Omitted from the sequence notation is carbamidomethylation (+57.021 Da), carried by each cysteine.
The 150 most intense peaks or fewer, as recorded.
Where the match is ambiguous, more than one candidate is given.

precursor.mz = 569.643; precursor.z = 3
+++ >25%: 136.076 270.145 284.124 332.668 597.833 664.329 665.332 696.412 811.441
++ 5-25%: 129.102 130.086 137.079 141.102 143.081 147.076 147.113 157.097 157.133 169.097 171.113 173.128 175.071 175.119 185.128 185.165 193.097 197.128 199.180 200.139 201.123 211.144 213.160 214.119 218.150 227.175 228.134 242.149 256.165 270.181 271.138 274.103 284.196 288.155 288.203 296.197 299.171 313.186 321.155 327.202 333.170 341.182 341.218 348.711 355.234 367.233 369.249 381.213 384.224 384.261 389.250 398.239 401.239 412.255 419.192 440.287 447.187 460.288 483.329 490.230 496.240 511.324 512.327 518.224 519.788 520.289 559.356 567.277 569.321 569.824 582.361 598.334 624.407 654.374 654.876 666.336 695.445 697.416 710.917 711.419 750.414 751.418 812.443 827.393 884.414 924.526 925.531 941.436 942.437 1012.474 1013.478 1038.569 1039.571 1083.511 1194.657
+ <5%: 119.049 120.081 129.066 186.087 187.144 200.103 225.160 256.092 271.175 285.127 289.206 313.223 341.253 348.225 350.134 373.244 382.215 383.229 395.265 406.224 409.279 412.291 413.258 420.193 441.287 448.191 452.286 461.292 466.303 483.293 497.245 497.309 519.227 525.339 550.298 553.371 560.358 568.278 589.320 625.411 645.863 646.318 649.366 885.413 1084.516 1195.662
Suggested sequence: AAIGVVLAAGGYPADYAK - very high
Chemical formula: C79H123N19O23
Theoretical neutral mass: 1705.9039 Da
Share of listed intensity explained: 47%
Order not fixed by the main ion series: none
Marked peaks:
y1-18: 129.102
y1-17: 130.086
immonium Y: 136.076
immonium Y M+1: 137.079
b2: 143.081
y1: 147.113
int(AGG): 186.087
int(AAG): 200.103
y2-18: 200.139
y2-17: 201.123
y2: 218.150
int(AIG): 242.149
b3: 256.165
int(IGV): 270.181
int(PAD): 284.124
int(VLA): 284.196
int(PAD) M+1: 285.127
b4: 313.186
y6^2+: 332.668
y6^2+ M+1: 333.170
int(AIGV): 341.218
int(ADY): 350.134
int(VLAA): 355.234
int(IGVV): 369.249
y3: 381.213
y3 M+1: 382.215
a5: 384.261
b5: 412.255
b5 M+1: 413.258
int(YPAD): 447.187
int(YPAD) M+1: 448.191
a6: 483.329
y4: 496.240
y4 M+1: 497.245
b6: 511.324
b6 M+1: 512.327
int(PADYA): 518.224
int(PADYA) M+1: 519.227
y5: 567.277
y5 M+1: 568.278
b7: 624.407
b7 M+1: 625.411
y6-18: 646.318
y6: 664.329
y6 M+1: 665.332
y6 M+2: 666.336
b8: 695.445
y7: 827.393
y8: 884.414
y8 M+1: 885.413
y9: 941.436
y9 M+1: 942.437
y10: 1012.474
y10 M+1: 1013.478
y11: 1083.511
y11 M+1: 1084.516
Likely co-fragmented peptide: SSILLGVNIDHVATLR, 3+, precursor 570.00. Ions: b2 175.071, y1 175.119, b3 288.155, y2 288.203, y3 389.250, b4 401.239, y4 460.288, y5 559.356, y6 696.412, y7 811.441, y8 924.526, y9 1038.569, y11 1194.657

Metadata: Material from Aliivibrio salmonicida LFI1238 was analysed. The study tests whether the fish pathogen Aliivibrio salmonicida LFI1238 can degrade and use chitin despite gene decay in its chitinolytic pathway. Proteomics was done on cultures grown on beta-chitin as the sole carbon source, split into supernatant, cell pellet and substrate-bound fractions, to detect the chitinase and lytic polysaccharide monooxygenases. Proteolytic enzyme: trypsin. The fragmentation method was HCD, and the measurements were made on Q Exactive.